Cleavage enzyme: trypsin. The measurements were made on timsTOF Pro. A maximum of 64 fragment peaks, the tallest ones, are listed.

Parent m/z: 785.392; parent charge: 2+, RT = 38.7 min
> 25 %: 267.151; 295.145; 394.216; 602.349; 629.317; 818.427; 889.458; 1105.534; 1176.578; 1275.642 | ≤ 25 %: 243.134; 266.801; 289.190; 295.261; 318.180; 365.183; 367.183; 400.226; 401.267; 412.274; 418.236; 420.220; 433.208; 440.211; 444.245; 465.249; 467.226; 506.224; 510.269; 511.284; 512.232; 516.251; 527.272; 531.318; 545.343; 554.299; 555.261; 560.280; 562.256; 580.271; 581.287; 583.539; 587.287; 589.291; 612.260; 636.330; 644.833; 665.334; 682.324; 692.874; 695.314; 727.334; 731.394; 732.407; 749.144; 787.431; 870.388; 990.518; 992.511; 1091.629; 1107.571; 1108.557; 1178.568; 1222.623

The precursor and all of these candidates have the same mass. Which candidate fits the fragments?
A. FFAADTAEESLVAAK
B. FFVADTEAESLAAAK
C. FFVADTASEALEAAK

C fits best. Looking at matched b and y ions, we get 3 for A, 10 for B and 15 for C.

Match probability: 99%
Annotated peaks: 295.145 b(2) | 1176.578 y(12) | 1105.534 y(11) | 267.151 a(2) | 394.216 b(3) | 1275.642 y(13) | 818.427 y(8) | 889.458 y(9) | 629.317 y(13)-H2O++ | 602.349 y(6) | 990.518 y(10) | 531.318 y(5) | 418.236 y(4) | 465.249 b(4) | 289.190 y(3) | 731.394 y(7) | 562.256 b(5)-H2O | 580.271 b(5) | 243.134 LE internal | 318.180 FVA internal | 400.226 y(4)-H2O | 433.208 FVAD internal